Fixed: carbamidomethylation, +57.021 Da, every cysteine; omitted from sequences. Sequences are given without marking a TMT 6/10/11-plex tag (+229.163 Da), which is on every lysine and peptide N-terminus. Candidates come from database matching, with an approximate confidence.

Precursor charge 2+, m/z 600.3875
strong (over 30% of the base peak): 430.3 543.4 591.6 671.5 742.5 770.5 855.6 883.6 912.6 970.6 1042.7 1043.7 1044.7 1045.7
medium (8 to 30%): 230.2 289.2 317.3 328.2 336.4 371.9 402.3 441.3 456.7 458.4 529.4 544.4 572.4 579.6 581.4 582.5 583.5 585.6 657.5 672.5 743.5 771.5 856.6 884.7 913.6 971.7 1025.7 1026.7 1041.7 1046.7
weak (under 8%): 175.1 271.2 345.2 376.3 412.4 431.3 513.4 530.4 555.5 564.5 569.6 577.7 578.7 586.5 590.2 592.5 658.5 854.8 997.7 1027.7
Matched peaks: 175.1 = y1 +R | 345.2 = y3 +GL | 458.4 = y4 +L | 529.4 = y5 +A | 657.5 = y6 +Q | 770.5 = y7 +L | 883.6 = y8 +I | 317.3 = b1 +S | 430.3 = b2 +I | 543.4 = b3 +L | 671.5 = b4 +Q | 742.5 = b5 +A | 855.6 = b6 +L | 912.6 = b7 +G | 1025.7 = b8 +L | 271.2 = y2-NH3 | 328.2 = y3-NH3 | 441.3 = y4-NH3 | 412.4 = b2-H2O | 289.2 = a1 | 402.3 = a2 | 997.7 = a8 | 591.6 = parent-H2O++ | 431.3 = b2 13C | 530.4 = y5 13C | 544.4 = b3 13C | 658.5 = y6 13C | 672.5 = b4 13C | 743.5 = b5 13C | 771.5 = y7 13C | 856.6 = b6 13C | 884.7 = y8 13C | 913.6 = b7 13C | 1026.7 = b8 13C
Call: SILQALGLR (99%)
Elemental formula: C51[13C]4H99N14[15N]O14
Mass error: +0.3 ppm
Share of listed intensity explained: 61%
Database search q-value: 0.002
Protein's organism: Synechococcus elongatus
Precursor neutral mass: 1198.760 Da
Order taken from the database: none

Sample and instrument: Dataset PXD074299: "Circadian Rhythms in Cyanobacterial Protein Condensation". The sample is from Synechococcus elongatus PCC 7942 = FACHB-805. Experimental condition: strain: PCC 7942; time: dusk; extract: insoluble pellet fraction. Digest: trypsin. The fragmentation method was CID, and the measurements were made on Orbitrap Fusion Lumos. Fragment tolerance: 0.5 m/z.